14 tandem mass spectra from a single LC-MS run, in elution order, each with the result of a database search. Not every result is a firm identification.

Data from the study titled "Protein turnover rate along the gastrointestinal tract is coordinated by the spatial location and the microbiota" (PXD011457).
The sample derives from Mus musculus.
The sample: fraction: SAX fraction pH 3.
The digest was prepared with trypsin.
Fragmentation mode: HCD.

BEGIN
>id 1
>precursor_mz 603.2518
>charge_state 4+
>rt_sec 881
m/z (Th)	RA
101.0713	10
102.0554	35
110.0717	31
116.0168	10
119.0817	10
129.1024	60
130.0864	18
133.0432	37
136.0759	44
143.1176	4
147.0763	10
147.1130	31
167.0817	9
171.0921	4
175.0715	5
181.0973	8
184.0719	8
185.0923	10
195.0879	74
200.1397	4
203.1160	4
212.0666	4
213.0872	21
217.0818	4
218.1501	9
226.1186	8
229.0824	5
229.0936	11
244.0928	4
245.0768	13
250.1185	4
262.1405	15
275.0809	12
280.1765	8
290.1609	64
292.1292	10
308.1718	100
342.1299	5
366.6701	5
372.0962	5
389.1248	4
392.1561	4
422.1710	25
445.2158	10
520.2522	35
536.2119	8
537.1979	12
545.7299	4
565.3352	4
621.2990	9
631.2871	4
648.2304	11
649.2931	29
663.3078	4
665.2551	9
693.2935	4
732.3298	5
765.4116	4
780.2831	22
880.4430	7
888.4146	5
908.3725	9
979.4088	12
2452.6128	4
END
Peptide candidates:
#1 HGIPDETC(+57.02)NN(+0.98)YQAKDQDC(+57.02)DK via the M+1 peak 50%
#2 HGIPDETC(+57.02)NNYQAKDQDC(+57.02)DK via the M+2 peak 20%
#3 HGIPDETC(+57.02)NNYQ(+0.98)AKDQDC(+57.02)DK via the M+1 peak 10%
#4 HGIPDETC(+57.02)N(+0.98)NYQAKDQDC(+57.02)DK via the M+1 peak 10%
Either deamidation, or the instrument picked a heavier isotope.
Explained peaks (best match): 308.1718 -> b3, 195.0879 -> b2, 290.1609 -> b3-H2O, 129.1024 -> y1-H2O, 136.0759 -> imm(Y), 133.0432 -> imm(C(cam)), 520.2522 -> b5, 102.0554 -> imm(E), 147.1130 -> y1, 110.0717 -> imm(H), 649.2931 -> b6, 422.1710 -> y3, 780.2831 -> y6, 213.0872 -> internal PD, 130.0864 -> y1-NH3, 262.1405 -> y2, 245.0768 -> internal DE, 979.4088 -> y8, 275.0809 -> internal C(+57.02)N, 537.1979 -> y4, 648.2304 -> y5-NH3, 101.0713 -> imm(Q), 292.1292 -> internal YQ, 185.0923 -> internal PD-CO, 665.2551 -> y5, 621.2990 -> a6, 908.3725 -> y7, 280.1765 -> a3, 342.1299 -> internal PDE, 732.3298 -> b7-H2O, 366.6701 -> b7-H2O++, 200.1397 -> internal AK, 244.0928 -> internal DQ, 545.7299 -> y9-NH3++, 631.2871 -> b6-H2O, 217.0818 -> internal DE-CO, 203.1160 -> b4++

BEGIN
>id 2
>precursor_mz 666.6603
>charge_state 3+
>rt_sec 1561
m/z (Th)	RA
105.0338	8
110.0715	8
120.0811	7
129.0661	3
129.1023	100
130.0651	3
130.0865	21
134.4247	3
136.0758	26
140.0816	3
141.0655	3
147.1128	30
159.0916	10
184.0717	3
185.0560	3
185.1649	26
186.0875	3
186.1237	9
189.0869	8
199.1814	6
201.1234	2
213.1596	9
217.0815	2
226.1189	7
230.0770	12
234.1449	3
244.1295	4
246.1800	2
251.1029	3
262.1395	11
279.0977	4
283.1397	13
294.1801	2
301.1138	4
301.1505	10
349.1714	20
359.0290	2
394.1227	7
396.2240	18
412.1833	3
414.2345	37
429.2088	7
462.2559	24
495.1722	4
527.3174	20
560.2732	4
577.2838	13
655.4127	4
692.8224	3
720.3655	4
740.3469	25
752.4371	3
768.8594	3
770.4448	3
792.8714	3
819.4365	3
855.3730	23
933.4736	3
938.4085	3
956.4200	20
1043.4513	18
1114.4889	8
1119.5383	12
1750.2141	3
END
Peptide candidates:
#1 DGKLIKN(+0.98)NASTDYDLSDK 90%
#2 DGKLIKNN(+0.98)ASTDYDLSDK 5%
Same sequence; the site is what is uncertain.
Modifications: deamidation on N7
Theoretical neutral mass: 1996.9589 Da
Explained peaks (best match): 129.1023 -> y1-H2O, 414.2345 -> b4, 147.1128 -> y1, 136.0758 -> imm(Y), 740.3469 -> y6, 462.2559 -> y4, 855.3730 -> y7, 130.0865 -> y1-NH3, 527.3174 -> b5, 349.1714 -> y3, 956.4200 -> y8, 396.2240 -> b4-H2O, 1043.4513 -> y9, 577.2838 -> y5, 283.1397 -> b3-H2O, 230.0770 -> internal N(+0.98)N, 262.1395 -> y2, 301.1505 -> b3, 186.1237 -> internal GK, 1114.4889 -> y10, 189.0869 -> internal ST, 429.2088 -> internal KN(+0.98)NA, 394.1227 -> internal DYD, 655.4127 -> b6, 495.1722 -> internal TDYD, 279.0977 -> internal DY, 244.1295 -> y2-H2O, 301.1138 -> internal N(+0.98)NA, 251.1029 -> internal DY-CO, 768.8594 -> b14++, 938.4085 -> y8-H2O, 792.8714 -> y14++, 770.4448 -> b7, 186.0875 -> internal NA, 201.1234 -> internal LS, 217.0815 -> internal TD

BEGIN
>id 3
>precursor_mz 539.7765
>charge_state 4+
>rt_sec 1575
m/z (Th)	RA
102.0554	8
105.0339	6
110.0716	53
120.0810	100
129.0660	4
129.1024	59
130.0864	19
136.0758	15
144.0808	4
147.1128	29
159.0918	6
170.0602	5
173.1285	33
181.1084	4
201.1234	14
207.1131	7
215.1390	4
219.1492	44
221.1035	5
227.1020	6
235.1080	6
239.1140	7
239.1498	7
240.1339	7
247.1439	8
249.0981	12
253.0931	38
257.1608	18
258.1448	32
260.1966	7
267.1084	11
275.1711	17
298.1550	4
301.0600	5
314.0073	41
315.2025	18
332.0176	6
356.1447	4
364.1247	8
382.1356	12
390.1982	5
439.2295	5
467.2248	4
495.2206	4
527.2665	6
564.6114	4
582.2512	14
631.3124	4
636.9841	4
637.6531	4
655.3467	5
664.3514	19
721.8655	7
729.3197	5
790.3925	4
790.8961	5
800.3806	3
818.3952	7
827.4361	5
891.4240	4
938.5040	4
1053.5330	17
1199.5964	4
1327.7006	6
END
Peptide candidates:
#1 VFSLEHDPEEAQRVKDQK via the M+1 peak 90%
Modifications: none
Theoretical neutral mass: 2154.0705 Da
Explained peaks: 120.0810 -> imm(F), 129.1024 -> y1-H2O, 110.0716 -> imm(H), 219.1492 -> a2, 253.0931 -> internal HD, 173.1285 -> internal SL-CO, 258.1448 -> y2-NH3, 147.1128 -> y1, 664.3514 -> y11++, 130.0864 -> y1-NH3, 257.1608 -> y2-H2O, 275.1711 -> y2, 201.1234 -> internal SL, 249.0981 -> internal EH-H2O, 382.1356 -> internal EHD, 267.1084 -> internal EH, 364.1247 -> internal EHD-H2O, 247.1439 -> b2, 102.0554 -> imm(E), 239.1140 -> internal EH-CO, 207.1131 -> internal FS-CO, 721.8655 -> y12++, 1327.7006 -> y11, 227.1020 -> internal PE, 235.1080 -> internal FS, 527.2665 -> y13+++, 790.8961 -> y13++ iso1, 390.1982 -> y3, 655.3467 -> y11-H2O++, 467.2248 -> internal SLEH, 790.3925 -> y13++, 356.1447 -> internal PEE, 636.9841 -> y16+++, 495.2206 -> internal LEHD

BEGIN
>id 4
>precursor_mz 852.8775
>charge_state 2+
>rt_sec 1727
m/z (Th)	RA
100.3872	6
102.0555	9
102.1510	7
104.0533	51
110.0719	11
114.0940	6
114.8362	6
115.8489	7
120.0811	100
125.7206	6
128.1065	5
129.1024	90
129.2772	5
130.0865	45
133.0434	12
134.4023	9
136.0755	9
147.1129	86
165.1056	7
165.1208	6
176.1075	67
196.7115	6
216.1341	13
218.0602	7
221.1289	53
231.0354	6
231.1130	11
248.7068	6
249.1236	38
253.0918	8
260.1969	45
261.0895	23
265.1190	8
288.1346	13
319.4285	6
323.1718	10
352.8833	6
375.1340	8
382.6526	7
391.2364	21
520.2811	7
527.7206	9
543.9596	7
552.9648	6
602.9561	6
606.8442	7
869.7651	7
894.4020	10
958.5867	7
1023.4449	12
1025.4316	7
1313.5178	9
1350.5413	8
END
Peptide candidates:
#1 FTGC(+57.02)SKENEMEMIK via the M+1 peak 99%
Modifications: carbamidomethylation on C4
Theoretical neutral mass: 1702.7365 Da
Explained peaks: 120.0811 -> imm(F), 129.1024 -> y1-H2O, 147.1129 -> y1, 221.1289 -> a2, 104.0533 -> imm(M), 130.0865 -> y1-NH3, 260.1969 -> y2, 249.1236 -> b2, 261.0895 -> internal EM, 391.2364 -> y3, 288.1346 -> b3-H2O, 216.1341 -> internal SK, 133.0434 -> imm(C(cam)), 1023.4449 -> y8, 231.1130 -> b2-H2O, 894.4020 -> y7, 102.0555 -> imm(E), 1313.5178 -> b11, 375.1340 -> internal NEM, 520.2811 -> y4, 218.0602 -> internal GC(+57.02)

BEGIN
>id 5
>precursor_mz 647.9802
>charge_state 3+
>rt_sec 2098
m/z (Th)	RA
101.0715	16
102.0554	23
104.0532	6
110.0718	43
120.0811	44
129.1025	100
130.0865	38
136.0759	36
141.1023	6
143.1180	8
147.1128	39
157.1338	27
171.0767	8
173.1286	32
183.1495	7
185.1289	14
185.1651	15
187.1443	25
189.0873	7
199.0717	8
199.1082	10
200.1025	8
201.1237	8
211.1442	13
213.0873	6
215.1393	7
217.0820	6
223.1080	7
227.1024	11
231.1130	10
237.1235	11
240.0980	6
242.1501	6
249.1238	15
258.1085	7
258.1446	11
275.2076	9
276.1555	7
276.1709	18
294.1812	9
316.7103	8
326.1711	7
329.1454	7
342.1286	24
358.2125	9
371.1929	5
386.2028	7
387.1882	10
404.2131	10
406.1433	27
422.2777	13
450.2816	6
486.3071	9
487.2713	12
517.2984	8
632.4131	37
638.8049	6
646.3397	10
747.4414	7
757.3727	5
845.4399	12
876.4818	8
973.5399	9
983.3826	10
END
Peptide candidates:
#1 EFM(+15.99)AKEDTPEDPLFKK via the M+1 peak 90%
Modifications: oxidation on M3
Theoretical neutral mass: 1939.9237 Da
Explained peaks: 129.1025 -> y1-H2O, 120.0811 -> imm(F), 147.1128 -> y1, 130.0865 -> y1-NH3, 632.4131 -> y5, 406.1433 -> b3-H2O, 342.1286 -> internal PED, 102.0554 -> a1, 249.1238 -> a2, 422.2777 -> y3, 487.2713 -> y8++, 275.2076 -> y2, 486.3071 -> internal PLFK, 973.5399 -> y8, 358.2125 -> internal PLF, 316.7103 -> y5++, 876.4818 -> y7, 326.1711 -> internal DPL, 747.4414 -> y6, 104.0532 -> imm(M)

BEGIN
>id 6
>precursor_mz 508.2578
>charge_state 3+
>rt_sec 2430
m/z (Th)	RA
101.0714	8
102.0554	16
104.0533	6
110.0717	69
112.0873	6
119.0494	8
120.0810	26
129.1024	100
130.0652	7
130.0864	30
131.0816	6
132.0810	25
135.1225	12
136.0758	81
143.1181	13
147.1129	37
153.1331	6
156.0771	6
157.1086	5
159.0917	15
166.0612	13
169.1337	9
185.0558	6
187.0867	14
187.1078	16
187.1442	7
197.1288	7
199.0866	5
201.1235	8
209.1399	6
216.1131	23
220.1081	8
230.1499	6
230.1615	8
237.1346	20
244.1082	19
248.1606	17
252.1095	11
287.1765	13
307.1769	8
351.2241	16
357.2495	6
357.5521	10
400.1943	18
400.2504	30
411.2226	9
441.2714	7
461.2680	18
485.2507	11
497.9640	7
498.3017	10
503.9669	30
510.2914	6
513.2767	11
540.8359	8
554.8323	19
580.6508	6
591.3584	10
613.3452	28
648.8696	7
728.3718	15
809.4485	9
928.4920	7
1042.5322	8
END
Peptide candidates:
#1 GWVHNSIDYRFK via the M+1 peak 99%
Modifications: none
Theoretical neutral mass: 1520.7524 Da
Explained peaks: 129.1024 -> y1-H2O, 136.0758 -> imm(Y), 110.0717 -> imm(H), 147.1129 -> y1, 130.0864 -> y1-NH3, 613.3452 -> y4, 120.0810 -> imm(F), 216.1131 -> a2, 244.1082 -> b2, 728.3718 -> y5, 159.0917 -> imm(W), 307.1769 -> y4++, 1042.5322 -> y8, 928.4920 -> y7, 112.0873 -> imm(R-NH3)

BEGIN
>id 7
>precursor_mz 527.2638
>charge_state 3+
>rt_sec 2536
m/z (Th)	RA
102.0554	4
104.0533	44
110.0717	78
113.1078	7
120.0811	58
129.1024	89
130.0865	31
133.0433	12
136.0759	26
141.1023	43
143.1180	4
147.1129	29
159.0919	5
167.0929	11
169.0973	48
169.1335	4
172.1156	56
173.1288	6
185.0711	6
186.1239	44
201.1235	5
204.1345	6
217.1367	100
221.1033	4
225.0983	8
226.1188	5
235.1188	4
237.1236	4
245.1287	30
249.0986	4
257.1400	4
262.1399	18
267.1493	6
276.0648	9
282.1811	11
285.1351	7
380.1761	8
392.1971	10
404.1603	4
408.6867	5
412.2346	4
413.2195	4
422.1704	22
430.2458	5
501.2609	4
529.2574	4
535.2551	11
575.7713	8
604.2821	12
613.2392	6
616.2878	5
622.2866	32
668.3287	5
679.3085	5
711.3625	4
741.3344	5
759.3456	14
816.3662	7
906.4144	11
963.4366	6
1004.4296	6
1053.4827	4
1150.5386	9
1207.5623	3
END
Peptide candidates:
#1 MIK(+57.02)PFFHSLC(+57.02)DK 75%
Explained peaks: 217.1367 -> a2, 129.1024 -> y1-H2O, 110.0717 -> imm(H), 120.0811 -> imm(F), 104.0533 -> imm(M), 622.2866 -> y5, 130.0865 -> y1-NH3, 245.1287 -> b2, 147.1129 -> y1, 422.1704 -> y3, 262.1399 -> y2, 759.3456 -> y6, 604.2821 -> y5-H2O, 133.0433 -> imm(C(cam)), 535.2551 -> y4, 906.4144 -> y7, 392.1971 -> internal PFF, 1150.5386 -> y9, 276.0648 -> internal C(+57.02)D, 225.0983 -> internal HS, 380.1761 -> y6++, 575.7713 -> y9++, 285.1351 -> internal FH, 173.1288 -> internal SL-CO, 741.3344 -> y6-H2O, 668.3287 -> y10++, 430.2458 -> b3, 616.2878 -> internal PFFHS, 201.1235 -> internal SL, 412.2346 -> b3-H2O, 1053.4827 -> y8, 529.2574 -> internal PFFH, 257.1400 -> internal FH-CO, 404.1603 -> y3-H2O, 413.2195 -> b3-NH3

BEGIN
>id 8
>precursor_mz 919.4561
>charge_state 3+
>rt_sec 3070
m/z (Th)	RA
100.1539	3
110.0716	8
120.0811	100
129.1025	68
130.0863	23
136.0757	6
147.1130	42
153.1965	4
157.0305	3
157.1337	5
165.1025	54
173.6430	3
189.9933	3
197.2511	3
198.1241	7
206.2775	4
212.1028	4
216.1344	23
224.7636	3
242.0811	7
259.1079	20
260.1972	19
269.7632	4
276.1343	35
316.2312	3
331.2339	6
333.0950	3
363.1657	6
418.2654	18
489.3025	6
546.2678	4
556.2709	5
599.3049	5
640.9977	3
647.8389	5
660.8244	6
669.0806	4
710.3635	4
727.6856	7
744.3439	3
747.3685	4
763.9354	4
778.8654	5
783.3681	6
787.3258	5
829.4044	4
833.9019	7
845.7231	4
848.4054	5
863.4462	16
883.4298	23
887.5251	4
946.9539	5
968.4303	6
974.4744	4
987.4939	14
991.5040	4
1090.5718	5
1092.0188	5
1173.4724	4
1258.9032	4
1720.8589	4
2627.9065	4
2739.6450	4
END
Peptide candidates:
#1 FQSKYEPRFHVMDVQGSTEASAIK via the M+1 peak 99%
Modifications: none
Theoretical neutral mass: 2754.3435 Da
Explained peaks: 120.0811 -> imm(F), 129.1025 -> y1-H2O, 147.1130 -> y1, 276.1343 -> b2, 216.1344 -> internal SK, 130.0863 -> y1-NH3, 259.1079 -> b2-NH3, 260.1972 -> y2, 418.2654 -> y4, 863.4462 -> y9, 110.0716 -> imm(H), 198.1241 -> internal SK-H2O, 363.1657 -> b3, 331.2339 -> y3, 783.3681 -> b6, 136.0757 -> imm(Y), 660.8244 -> b10++, 489.3025 -> y5, 1090.5718 -> y11, 946.9539 -> b15++, 991.5040 -> y10, 974.4744 -> y10-NH3, 710.3635 -> b11++, 546.2678 -> internal YEPR

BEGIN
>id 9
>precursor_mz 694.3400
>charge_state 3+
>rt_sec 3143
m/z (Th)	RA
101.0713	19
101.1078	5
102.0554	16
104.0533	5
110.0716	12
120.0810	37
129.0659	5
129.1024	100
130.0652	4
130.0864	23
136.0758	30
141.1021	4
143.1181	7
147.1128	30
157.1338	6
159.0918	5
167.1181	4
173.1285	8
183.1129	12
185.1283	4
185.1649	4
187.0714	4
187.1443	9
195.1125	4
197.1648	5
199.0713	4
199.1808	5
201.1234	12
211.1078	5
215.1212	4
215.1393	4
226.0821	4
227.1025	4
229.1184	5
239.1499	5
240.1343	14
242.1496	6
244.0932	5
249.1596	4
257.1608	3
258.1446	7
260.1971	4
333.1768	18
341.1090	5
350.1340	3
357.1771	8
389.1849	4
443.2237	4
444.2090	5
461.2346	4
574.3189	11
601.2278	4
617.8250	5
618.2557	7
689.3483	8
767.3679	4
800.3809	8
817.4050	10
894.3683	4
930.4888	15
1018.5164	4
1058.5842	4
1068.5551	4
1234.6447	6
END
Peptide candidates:
#1 KMENDFEQKLQDLQGEK via the M+1 peak 99%
Modifications: none
Theoretical neutral mass: 2078.9943 Da
Explained peaks: 129.1024 -> y1-H2O, 120.0810 -> imm(F), 147.1128 -> y1, 130.0864 -> y1-NH3, 101.0713 -> imm(Q), 333.1768 -> y3, 102.0554 -> imm(E), 930.4888 -> y8, 574.3189 -> y5, 817.4050 -> y7, 357.1771 -> internal LQD, 689.3483 -> y6, 800.3809 -> y7-NH3, 618.2557 -> b5, 258.1446 -> y2-H2O, 101.1078 -> a1, 104.0533 -> imm(M), 444.2090 -> y4-NH3, 1058.5842 -> y9, 461.2346 -> y4, 443.2237 -> y4-H2O, 894.3683 -> b7, 389.1849 -> b3, 601.2278 -> b5-NH3

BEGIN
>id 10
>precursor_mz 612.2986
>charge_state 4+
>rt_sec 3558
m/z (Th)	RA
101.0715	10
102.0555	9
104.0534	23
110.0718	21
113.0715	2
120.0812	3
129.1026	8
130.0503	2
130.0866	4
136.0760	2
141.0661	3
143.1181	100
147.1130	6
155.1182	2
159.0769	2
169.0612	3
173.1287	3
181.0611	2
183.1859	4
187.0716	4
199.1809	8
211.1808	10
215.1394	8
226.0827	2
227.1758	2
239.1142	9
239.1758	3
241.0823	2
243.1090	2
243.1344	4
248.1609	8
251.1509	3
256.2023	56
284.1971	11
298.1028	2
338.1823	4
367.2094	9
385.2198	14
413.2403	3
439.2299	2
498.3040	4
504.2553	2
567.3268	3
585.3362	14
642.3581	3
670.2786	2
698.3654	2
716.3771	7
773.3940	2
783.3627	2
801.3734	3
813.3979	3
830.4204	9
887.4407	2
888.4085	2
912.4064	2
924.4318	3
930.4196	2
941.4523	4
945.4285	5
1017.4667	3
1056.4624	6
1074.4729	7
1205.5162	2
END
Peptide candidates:
#1 (+57.02)-LLEGEESRLESGMQNMSIHTK 70%
Explained peaks: 143.1181 -> a1, 256.2023 -> a2, 104.0534 -> imm(M), 110.0718 -> imm(H), 585.3362 -> y5, 385.2198 -> y3, 284.1971 -> b2, 101.0715 -> imm(Q), 367.2094 -> y3-H2O, 830.4204 -> y7, 102.0555 -> imm(E), 239.1142 -> internal HT, 215.1394 -> internal LE-CO, 248.1609 -> y2, 129.1026 -> y1-H2O, 716.3771 -> y6, 147.1130 -> y1, 243.1344 -> internal LE, 130.0866 -> y1-NH3, 187.0716 -> internal EG, 498.3040 -> y4, 941.4523 -> y8-NH3, 338.1823 -> internal SIH, 413.2403 -> b3, 567.3268 -> y5-H2O, 251.1509 -> internal IH, 813.3979 -> y7-NH3, 1017.4667 -> y18++, 169.0612 -> internal EG-H2O, 698.3654 -> y6-H2O, 243.1090 -> internal QN, 159.0769 -> internal EG-CO, 439.2299 -> internal SIHT

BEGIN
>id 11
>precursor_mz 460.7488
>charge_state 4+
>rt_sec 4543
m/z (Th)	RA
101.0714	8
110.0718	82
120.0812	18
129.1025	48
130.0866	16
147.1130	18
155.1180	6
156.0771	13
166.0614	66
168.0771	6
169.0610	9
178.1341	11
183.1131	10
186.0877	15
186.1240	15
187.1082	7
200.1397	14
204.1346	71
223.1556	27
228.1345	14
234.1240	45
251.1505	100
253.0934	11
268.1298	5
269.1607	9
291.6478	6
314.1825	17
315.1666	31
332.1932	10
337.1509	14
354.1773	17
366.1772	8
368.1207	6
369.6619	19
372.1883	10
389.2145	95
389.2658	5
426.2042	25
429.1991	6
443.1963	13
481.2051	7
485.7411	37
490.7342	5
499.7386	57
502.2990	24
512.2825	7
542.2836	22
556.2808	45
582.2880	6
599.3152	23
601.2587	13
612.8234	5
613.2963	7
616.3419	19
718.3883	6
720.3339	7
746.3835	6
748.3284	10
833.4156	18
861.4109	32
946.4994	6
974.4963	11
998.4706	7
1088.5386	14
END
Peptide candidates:
#1 IHN(+0.98)DVDRFLINLGQGK 98%
Modifications: deamidation on N3
Theoretical neutral mass: 1838.9639 Da
Explained peaks: 251.1505 -> b2, 389.2145 -> y4, 110.0718 -> imm(H), 204.1346 -> y2, 499.7386 -> b8++, 129.1025 -> y1-H2O, 556.2808 -> b9++, 315.1666 -> y3-NH3, 223.1556 -> a2, 426.2042 -> b7++, 502.2990 -> y5, 599.3152 -> y6-NH3, 616.3419 -> y6, 147.1130 -> y1, 120.0812 -> imm(F), 314.1825 -> y3-H2O, 130.0866 -> y1-NH3, 186.1240 -> y2-H2O, 186.0877 -> internal GQ, 228.1345 -> internal IN, 200.1397 -> internal IN-CO, 253.0934 -> internal HN(+0.98), 372.1883 -> y4-NH3, 332.1932 -> y3, 101.0714 -> imm(Q), 366.1772 -> b3, 481.2051 -> b4, 998.4706 -> b8, 187.1082 -> y2-NH3, 368.1207 -> internal HN(+0.98)D, 746.3835 -> b13-NH3++, 612.8234 -> b10++, 490.7342 -> b8-H2O++

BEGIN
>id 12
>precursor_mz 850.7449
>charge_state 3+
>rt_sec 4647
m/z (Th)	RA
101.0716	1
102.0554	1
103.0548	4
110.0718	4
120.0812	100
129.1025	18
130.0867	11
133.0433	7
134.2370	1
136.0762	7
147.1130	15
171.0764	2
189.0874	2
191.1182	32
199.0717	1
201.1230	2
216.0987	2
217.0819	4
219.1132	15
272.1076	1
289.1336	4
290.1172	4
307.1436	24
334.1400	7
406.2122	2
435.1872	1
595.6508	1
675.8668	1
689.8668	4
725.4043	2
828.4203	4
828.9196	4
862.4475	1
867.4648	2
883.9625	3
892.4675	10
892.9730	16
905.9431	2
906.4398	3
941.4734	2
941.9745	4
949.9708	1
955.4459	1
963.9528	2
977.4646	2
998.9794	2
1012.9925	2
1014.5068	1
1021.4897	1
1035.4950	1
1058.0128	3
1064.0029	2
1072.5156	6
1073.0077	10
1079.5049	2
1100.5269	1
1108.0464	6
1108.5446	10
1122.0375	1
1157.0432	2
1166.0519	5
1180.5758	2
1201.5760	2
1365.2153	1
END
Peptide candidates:
#1 FADTSEDGMTRVYRSLVTNVC(+57.02)K via the M+1 peak 90%
Modifications: carbamidomethylation on C21
Theoretical neutral mass: 2548.2050 Da
Explained peaks: 120.0812 -> imm(F), 191.1182 -> a2, 307.1436 -> y2, 129.1025 -> y1-H2O, 892.9730 -> y15++ iso1, 219.1132 -> b2, 147.1130 -> y1, 130.0867 -> y1-NH3, 892.4675 -> y15++, 1108.5446 -> y19++, 136.0762 -> imm(Y), 133.0433 -> imm(C(cam)), 334.1400 -> b3, 1072.5156 -> b19++, 1166.0519 -> y20++, 289.1336 -> y2-H2O, 941.9745 -> y16-NH3++ iso1, 217.0819 -> internal DT, 290.1172 -> y2-NH3, 883.9625 -> y15-NH3++, 1058.0128 -> y18++, 216.0987 -> internal TN, 189.0874 -> internal TS, 941.4734 -> y16-NH3++, 1157.0432 -> y20-H2O++, 406.2122 -> y3, 1201.5760 -> y21++, 171.0764 -> internal TS-H2O, 1064.0029 -> b19-NH3++, 201.1230 -> internal SL, 435.1872 -> b4, 102.0554 -> imm(E), 1014.5068 -> y17++, 199.0717 -> internal DT-H2O, 1122.0375 -> b20++

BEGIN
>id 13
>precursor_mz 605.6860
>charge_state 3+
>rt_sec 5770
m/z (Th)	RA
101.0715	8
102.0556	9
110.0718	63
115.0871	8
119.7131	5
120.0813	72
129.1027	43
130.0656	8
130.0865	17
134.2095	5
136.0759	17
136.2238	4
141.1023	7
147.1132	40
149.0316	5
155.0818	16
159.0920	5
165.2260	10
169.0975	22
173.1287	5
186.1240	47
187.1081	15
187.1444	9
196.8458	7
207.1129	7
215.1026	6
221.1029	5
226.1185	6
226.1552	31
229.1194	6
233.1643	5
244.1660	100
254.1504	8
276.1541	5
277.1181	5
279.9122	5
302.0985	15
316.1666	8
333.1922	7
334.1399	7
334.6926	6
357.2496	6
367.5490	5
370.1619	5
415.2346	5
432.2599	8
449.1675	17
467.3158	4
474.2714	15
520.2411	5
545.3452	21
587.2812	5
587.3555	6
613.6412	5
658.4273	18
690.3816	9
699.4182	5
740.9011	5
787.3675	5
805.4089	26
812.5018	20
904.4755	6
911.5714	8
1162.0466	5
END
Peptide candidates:
#1 (+57.02)-VFKIIPGVVDGEFLPK 65%
#2 VFK(+57.02)IIPGVVDGEFLPK 5%
Same sequence; the site is what is uncertain.
Explained peaks (best match): 244.1660 -> y2, 120.0813 -> imm(F), 129.1027 -> a1, 147.1132 -> y1, 226.1552 -> y2-H2O, 805.4089 -> y7, 545.3452 -> b4, 812.5018 -> b7, 658.4273 -> b5, 130.0865 -> y1-NH3, 449.1675 -> internal DGEF, 155.0818 -> internal PG, 302.0985 -> internal DGE, 187.1081 -> internal VD-CO, 102.0556 -> imm(E), 690.3816 -> y6, 911.5714 -> b8, 432.2599 -> b3, 254.1504 -> internal PGV, 334.1399 -> internal GEF, 904.4755 -> y8, 357.2496 -> y3, 215.1026 -> internal VD, 415.2346 -> b3-NH3, 277.1181 -> internal EF

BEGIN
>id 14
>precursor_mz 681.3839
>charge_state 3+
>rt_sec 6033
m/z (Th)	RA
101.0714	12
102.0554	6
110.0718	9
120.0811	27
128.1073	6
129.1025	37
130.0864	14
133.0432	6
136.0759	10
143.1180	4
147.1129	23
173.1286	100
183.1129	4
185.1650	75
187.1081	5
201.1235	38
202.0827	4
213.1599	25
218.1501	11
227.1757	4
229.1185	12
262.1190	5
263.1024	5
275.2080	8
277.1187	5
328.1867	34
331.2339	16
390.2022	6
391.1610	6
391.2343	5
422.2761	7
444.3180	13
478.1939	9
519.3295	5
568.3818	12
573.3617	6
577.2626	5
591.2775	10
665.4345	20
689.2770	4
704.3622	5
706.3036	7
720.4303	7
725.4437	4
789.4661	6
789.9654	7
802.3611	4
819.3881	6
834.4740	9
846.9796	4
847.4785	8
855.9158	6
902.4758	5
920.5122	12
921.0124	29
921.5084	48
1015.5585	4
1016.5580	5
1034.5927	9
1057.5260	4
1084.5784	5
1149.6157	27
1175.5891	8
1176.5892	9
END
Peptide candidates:
#1 TVFDEAIRAVLC(+57.02)PPPVKK via the M+2 peak 90%
Modifications: carbamidomethylation on C12
Theoretical neutral mass: 2039.1238 Da
Explained peaks: 173.1286 -> a2, 921.5084 -> y16++ iso2, 201.1235 -> b2, 129.1025 -> y1-H2O, 921.0124 -> y16++ iso1, 120.0811 -> imm(F), 147.1129 -> y1, 665.4345 -> y6, 130.0864 -> y1-NH3, 568.3818 -> y5, 920.5122 -> y16++, 847.4785 -> y15++ iso1, 275.2080 -> y2, 422.2761 -> internal PPVK, 789.9654 -> y14++ iso1, 133.0432 -> imm(C(cam)), 102.0554 -> imm(E), 789.4661 -> y14++, 519.3295 -> internal PPPVK, 1084.5784 -> b10-H2O, 391.2343 -> internal PPPV, 183.1129 -> b2-H2O, 846.9796 -> y15++